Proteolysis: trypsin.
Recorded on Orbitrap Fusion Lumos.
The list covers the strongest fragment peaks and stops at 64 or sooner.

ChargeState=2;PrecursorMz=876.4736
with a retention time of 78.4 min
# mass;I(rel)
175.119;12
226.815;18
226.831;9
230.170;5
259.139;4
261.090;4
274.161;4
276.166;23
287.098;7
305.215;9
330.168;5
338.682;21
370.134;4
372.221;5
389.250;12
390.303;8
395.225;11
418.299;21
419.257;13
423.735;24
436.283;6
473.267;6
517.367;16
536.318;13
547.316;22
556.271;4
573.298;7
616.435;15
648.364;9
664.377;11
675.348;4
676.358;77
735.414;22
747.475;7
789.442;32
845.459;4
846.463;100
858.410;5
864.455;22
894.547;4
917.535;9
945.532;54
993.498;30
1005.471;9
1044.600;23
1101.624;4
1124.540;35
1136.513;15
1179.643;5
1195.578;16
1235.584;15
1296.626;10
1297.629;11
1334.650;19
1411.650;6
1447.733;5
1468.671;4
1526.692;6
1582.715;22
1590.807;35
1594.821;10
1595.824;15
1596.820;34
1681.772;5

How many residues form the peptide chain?
The peptide has 13 residues.

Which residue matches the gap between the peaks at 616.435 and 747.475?
Observed 131.040, residue mass 131.040, matched to methionine (M).

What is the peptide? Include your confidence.
  [TMTpro]-LVVMFGNNPAETR, near certain

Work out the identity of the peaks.
mz,ion
175.119,y1
276.166,y2
573.298,y5
858.410,y8
1005.471,y9
1136.513,y10
1235.584,y11
1334.650,y12
418.299,b1
517.367,b2
616.435,b3
747.475,b4
894.547,b5
1179.643,b8
259.139,y2-17
556.271,y5-17
390.303,a1
305.215,tag ion
Apparently also in the isolation window: [TMTpro]-NQEIGVVGGGDTAMEEAQFLTR/3 at m/z 876.11, with y3 389.250, y4 536.318, b2 547.316, y5 664.377, b3 676.358, y6 735.414, b4 789.442, b5 846.463, y7 864.455, b6 945.532, y8 993.498, b7 1044.600, b8 1101.624, y9 1124.540, y10 1195.578, y11 1296.626, y12 1411.650, y13 1468.671, y15 1582.715, y16 1681.772